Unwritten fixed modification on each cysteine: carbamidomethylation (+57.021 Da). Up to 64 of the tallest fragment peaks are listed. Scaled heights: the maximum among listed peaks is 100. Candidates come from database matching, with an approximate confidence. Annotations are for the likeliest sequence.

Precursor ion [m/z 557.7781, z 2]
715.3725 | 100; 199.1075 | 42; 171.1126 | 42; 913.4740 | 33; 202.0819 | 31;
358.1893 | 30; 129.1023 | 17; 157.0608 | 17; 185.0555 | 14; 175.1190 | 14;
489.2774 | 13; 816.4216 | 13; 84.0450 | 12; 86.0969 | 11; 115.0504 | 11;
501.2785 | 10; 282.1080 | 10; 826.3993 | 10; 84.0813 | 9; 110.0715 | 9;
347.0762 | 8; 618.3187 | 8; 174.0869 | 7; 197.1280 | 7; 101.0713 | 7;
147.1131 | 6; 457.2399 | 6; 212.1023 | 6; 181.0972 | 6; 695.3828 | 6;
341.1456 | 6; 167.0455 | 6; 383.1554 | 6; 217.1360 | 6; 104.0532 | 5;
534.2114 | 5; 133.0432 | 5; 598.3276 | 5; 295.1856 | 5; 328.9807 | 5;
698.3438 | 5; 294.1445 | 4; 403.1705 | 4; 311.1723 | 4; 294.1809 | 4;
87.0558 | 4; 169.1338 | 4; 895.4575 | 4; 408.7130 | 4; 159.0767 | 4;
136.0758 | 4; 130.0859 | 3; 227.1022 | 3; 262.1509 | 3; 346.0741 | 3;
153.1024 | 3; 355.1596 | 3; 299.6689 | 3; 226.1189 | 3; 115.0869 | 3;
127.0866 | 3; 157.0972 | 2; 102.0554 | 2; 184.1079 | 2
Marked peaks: 175.1190 is y1; 262.1509 is y2; 489.2774 is y4; 618.3187 is y5; 715.3725 is y6; 358.1893 is y6^2; 816.4216 is y7; 408.7130 is y7^2; 913.4740 is y8; 457.2399 is y8^2; 202.0819 is b2; 698.3438 is y6-17; 895.4575 is y8-18; 185.0555 is b2-17; 282.1080 is b3-17; 383.1554 is b4-17; 174.0869 is a2; 171.1126 is internal-PT-28; 181.0972 is internal-PT-18; 184.1079 is internal-NP-28; 199.1075 is internal-PT; 212.1023 is internal-NP; 227.1022 is internal-PE; 341.1456 is internal-PEN; 84.0450 is immonium E-18; 86.0969 is immonium L/I; 87.0558 is immonium N; 102.0554 is immonium E
Candidates: {"SNPTPENLSR": "almost certain"}
Theoretical neutral mass: 1113.5415 Da; Share of listed intensity explained: 67%; Bond coverage: 7 of 9; Protein's organism: Glycine max; Neutral mass: 1113.542 Da; Stretches of unproven order: S1-N2, N7-L8

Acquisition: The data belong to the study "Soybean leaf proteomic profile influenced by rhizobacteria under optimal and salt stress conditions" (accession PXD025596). The biological source of the sample is Glycine max. Conditions of this sample: material: leaf; setting: growth chamber, vermiculite; time: 28 days after planting. The digest was prepared with trypsin. Data acquired on Q Exactive HF.